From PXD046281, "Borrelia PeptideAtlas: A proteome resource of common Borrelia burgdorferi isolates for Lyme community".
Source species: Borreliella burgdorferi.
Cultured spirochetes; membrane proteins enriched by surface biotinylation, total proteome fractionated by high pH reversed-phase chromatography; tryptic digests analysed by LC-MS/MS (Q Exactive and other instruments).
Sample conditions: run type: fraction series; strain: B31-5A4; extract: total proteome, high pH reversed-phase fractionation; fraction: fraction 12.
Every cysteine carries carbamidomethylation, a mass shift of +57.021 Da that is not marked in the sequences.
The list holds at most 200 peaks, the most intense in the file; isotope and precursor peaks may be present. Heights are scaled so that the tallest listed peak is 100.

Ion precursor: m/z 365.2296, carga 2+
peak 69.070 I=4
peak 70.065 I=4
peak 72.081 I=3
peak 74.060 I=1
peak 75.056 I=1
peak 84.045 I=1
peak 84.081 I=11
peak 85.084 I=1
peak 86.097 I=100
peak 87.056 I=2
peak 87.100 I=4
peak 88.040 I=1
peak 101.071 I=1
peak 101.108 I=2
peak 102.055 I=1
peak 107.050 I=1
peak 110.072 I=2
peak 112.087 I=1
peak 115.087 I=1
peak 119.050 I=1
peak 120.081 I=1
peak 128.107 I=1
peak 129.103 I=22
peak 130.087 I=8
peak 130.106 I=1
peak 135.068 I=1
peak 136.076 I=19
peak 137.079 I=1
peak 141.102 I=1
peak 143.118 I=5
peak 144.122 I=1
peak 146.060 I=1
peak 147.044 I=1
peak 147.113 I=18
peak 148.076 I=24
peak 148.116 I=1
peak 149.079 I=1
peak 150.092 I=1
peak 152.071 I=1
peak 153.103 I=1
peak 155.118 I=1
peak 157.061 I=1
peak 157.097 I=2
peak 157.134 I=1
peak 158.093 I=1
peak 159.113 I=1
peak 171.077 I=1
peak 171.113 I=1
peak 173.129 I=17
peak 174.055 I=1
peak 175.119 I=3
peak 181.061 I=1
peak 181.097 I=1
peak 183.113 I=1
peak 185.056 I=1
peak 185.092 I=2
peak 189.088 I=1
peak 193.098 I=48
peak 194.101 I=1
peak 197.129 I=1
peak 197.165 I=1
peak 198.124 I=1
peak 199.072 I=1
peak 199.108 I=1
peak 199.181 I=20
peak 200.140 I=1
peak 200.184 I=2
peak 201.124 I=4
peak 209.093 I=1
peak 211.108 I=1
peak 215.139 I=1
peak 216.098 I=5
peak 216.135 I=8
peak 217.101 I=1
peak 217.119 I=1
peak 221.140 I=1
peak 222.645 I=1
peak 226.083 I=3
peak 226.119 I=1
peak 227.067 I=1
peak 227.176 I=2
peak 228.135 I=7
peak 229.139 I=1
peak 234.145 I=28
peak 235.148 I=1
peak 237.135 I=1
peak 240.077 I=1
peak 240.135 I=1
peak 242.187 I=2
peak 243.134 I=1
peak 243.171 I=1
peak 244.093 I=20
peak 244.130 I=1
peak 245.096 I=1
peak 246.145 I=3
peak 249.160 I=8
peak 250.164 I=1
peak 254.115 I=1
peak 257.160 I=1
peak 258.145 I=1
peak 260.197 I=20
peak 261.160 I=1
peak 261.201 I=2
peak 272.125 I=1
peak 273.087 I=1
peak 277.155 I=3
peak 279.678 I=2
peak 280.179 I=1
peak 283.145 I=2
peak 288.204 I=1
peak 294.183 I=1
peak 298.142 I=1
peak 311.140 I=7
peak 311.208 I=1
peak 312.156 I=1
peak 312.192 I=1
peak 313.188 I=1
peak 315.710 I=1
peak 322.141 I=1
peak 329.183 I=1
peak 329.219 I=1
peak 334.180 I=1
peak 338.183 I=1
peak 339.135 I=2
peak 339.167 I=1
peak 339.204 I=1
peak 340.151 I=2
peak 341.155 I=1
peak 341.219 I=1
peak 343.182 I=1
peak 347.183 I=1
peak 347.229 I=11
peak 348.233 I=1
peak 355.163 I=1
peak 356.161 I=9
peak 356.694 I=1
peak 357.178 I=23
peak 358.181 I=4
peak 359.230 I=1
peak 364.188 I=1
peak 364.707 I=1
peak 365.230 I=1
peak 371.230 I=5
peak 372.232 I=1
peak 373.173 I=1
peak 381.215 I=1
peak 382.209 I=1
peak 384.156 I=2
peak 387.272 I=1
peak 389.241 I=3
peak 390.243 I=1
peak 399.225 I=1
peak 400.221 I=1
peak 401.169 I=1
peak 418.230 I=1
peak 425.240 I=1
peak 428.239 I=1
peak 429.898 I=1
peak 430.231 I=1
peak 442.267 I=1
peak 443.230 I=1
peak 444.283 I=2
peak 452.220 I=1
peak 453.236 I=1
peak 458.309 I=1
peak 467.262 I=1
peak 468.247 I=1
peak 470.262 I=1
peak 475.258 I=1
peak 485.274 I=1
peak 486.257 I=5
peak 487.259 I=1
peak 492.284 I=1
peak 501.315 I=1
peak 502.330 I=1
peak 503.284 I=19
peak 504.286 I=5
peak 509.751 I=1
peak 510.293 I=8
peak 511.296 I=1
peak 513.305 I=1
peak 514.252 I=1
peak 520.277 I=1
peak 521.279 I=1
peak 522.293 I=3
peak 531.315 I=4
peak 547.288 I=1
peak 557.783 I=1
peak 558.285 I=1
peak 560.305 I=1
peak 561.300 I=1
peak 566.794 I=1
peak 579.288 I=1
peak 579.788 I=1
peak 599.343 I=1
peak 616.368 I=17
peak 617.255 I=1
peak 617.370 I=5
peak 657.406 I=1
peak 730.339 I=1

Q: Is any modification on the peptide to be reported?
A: Yes, the peptide carries deamidation on N5.

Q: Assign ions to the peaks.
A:
84.08	immonium K-NH3
85.08	immonium K-NH3 isotope
86.10	immonium L/I
87.10	immonium L/I isotope
101.11	immonium K
129.10	y1-H2O
130.09	y1-NH3
130.11	y1-H2O isotope
147.11	y1
148.12	y1 isotope
199.18	a2
200.18	a2 isotope
227.18	b2
242.19	y2-H2O
243.17	y2-NH3
244.09	int. AGN(deam)
245.10	int. AGN(deam) isotope
260.20	y2
261.20	y2 isotope
357.18	int. IAGN(deam)
358.18	int. IAGN(deam) isotope
365.23	precursor 2+
442.27	a5
453.24	b5-NH3
470.26	b5
486.26	y5-NH3
487.26	y5-NH3 isotope
503.28	y5
504.29	y5 isotope
599.34	y6-NH3
616.37	y6
617.37	y6 isotope

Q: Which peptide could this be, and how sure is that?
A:
1. IIAGN(deam)LK 99%

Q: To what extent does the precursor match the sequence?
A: From the calculated m/z, 365.2289, an error of +1.9 ppm follows.

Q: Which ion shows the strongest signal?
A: The signal at m/z 86.097 corresponds to immonium L/I, namely the immonium ion of leucine or isoleucine.

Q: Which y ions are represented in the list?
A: y1, y2, y5 and y6.